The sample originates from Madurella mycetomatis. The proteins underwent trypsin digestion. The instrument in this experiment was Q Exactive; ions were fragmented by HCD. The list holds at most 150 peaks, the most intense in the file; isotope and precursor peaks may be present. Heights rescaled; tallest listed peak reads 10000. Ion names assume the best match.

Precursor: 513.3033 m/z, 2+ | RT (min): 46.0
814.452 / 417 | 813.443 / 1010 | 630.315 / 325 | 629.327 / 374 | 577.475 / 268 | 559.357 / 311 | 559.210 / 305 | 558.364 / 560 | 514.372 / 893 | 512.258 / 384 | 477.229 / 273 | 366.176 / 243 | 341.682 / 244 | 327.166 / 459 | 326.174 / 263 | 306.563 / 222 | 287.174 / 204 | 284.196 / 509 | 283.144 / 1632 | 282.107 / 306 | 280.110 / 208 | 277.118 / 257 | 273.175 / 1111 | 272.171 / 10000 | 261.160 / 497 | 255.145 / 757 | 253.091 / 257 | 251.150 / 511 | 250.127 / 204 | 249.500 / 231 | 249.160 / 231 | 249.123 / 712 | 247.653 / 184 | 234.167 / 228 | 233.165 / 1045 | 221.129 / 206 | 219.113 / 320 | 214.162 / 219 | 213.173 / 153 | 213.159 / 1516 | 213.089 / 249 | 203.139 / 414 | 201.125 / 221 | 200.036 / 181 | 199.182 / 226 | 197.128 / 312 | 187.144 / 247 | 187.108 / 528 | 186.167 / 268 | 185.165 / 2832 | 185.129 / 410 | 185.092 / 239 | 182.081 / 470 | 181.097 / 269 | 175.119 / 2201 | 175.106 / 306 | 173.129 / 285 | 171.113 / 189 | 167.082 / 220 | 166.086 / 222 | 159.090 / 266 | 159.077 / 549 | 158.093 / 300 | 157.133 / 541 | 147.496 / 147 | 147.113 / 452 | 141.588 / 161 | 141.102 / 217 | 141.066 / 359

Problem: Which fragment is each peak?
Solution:
157.133 int(IA-CO)
158.093 y1-NH3
175.119 y1
185.092 int(DP-CO)
185.129 int(IA)
185.165 a2
186.167 a2 13C
213.089 int(DP)
213.159 b2
214.162 b2 13C
255.145 y2-NH3
272.171 y2
273.175 y2 13C
284.196 b3
629.327 y5
813.443 y7
814.452 y7 13C

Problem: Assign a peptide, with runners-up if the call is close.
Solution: VIAIELDPR [0.98]

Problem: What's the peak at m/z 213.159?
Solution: m/z 213.159 is due to b2, that is, the first 2 residues (VI), charge 1+.

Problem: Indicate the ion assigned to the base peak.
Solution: The ion observed at m/z 272.171 is y2. It represents the last 2 residues (PR), charge 1+.

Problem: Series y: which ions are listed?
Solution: y1, y2, y5 and y7.

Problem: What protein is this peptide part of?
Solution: rRNA adenine N(6)-methyltransferase (MMYC01_205608, A0A175W023), residues 84 to 92.